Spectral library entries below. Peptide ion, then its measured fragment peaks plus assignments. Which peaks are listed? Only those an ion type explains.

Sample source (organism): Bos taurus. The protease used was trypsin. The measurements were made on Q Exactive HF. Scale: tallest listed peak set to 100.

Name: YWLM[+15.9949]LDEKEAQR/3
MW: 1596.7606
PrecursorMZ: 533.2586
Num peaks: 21
136.076 100 imm Y
159.092 12 imm W
175.119 19 y1
261.126 18 int(LM[+15.9949])
303.179 4 y2
322.154 32 a2
350.149 17 b2
371.696 15 y6-18^2
374.212 11 y3
494.755 11 y8^2
503.257 21 y4
536.276 14 y9-64^2
568.272 19 y9^2
592.818 39 y10-64^2
624.820 38 y10^2
631.350 10 y5
685.854 7 y11-64^2
717.856 12 y11^2
760.394 11 y6
875.421 17 y7
988.505 25 y8
Certainty: almost certain, 99%